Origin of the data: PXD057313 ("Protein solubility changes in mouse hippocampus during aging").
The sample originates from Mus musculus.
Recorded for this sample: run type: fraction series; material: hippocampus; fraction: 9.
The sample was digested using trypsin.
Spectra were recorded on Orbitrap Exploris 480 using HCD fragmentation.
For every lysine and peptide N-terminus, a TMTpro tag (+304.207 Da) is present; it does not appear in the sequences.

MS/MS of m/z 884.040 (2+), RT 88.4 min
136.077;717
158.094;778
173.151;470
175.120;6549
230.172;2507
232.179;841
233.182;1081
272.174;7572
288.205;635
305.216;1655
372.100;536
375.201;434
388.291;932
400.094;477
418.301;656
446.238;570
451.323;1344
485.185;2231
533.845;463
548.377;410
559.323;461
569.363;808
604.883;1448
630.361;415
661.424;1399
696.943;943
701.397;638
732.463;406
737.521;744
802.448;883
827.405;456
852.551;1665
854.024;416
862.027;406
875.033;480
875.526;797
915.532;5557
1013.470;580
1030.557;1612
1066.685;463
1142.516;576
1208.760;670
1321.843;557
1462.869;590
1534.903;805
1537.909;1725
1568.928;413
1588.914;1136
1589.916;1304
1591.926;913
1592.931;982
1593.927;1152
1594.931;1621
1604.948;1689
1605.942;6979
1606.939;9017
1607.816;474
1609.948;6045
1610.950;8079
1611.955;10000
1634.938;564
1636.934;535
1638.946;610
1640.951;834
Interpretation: KDITAALAAER - near certain
Mods: only the fixed ones | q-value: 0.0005 | Protein: Dynamin-1 (Dnm1, P39053) | Protein positions: 246-256 | Species: Mus musculus | Observed mass: 1766.065 Da | Stretches of unproven order: none
Ion assignments:
| m/z | ion |
|---|---|
| 158.094 | y1-NH3 |
| 175.120 | y1 |
| 305.216 | intact tag |
| 375.201 | y3 |
| 446.238 | y4 |
| 559.323 | y5 |
| 569.363 | b5(2+) |
| 604.883 | b6(2+) |
| 630.361 | y6 |
| 661.424 | b7(2+) |
| 696.943 | b8(2+) |
| 701.397 | y7 |
| 732.463 | b9(2+) |
| 737.521 | b1 |
| 802.448 | y8 |
| 852.551 | b2 |
| 875.033 | parent-H2O(2+) |
| 875.526 | parent-NH3(2+) |
| 915.532 | y9 |
| 1030.557 | y10 |
| 1066.685 | b4 |
| 1208.760 | b6 |
| 1321.843 | b7 |